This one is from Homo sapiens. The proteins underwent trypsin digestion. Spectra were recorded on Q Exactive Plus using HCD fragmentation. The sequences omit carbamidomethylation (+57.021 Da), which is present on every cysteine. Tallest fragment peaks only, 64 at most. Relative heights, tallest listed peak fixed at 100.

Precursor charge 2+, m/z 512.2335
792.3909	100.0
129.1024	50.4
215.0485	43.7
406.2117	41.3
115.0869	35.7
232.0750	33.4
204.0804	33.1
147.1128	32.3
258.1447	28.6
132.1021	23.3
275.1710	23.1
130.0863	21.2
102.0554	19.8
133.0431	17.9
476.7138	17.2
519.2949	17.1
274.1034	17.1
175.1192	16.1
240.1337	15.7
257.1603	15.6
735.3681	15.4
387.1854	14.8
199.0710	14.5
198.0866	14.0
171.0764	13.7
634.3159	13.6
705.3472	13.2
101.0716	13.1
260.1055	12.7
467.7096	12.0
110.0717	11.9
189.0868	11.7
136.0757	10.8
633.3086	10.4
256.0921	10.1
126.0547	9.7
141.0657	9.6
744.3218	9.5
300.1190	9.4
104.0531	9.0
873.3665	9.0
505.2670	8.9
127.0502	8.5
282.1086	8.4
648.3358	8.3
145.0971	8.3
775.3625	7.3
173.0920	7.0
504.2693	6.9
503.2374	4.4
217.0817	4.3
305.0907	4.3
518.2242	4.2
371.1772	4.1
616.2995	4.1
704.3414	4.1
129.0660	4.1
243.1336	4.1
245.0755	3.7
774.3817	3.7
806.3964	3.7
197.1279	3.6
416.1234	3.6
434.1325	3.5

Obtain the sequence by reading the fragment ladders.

For precursor m/z 512.2335 and charge 2+: neutral mass 1022.452 Da.

Stepping through the y ions from the C-terminus, beginning from water plus a proton (19.018):
y1 147.1128: +128.0950 = K
y2 275.1710: +128.0582 = Q
y3 406.2117: +131.0407 = M
y4 519.2949: +113.0832 = L/I
y5 648.3358: +129.0409 = E
y6 735.3681: +87.0323 = S
y7 792.3909: +57.0228 = G
Mass difference, last y ion to MH+: 231.07 = tentatively A + C(+57.02), order unknown

Combined: [gap 231.07]GSELMQK. These steps give only the mass of each gap. I and L are not distinguished.

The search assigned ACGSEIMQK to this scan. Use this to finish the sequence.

- AC[+57.0215]: calculated 231.068, observed 231.07
Whole peptide: calculated 1022.453 Da, measured 1022.452.

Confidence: 99%
Annotated peaks:
Q immonium	101.07
E immonium	102.06
M immonium	104.05
y1-H2O	129.10
y1-NH3	130.09
C(cam) immonium	133.04
y1	147.11
internal SE-CO	189.09
internal SE-H2O	199.07
a2	204.08
internal SE	217.08
b2	232.08
internal EI	243.13
internal GSE-H2O	256.09
y2-H2O	257.16
y2-NH3	258.14
internal MQ	260.11
internal GSE	274.10
y2	275.17
internal CGS	305.09
internal GSEI	387.19
y3	406.21
internal CGSE	434.13
y8-H2O 2+	467.71
y8 2+	476.71
y4	519.29
y5	648.34
y6	735.37
y7-H2O	774.38
y7-NH3	775.36
y7	792.39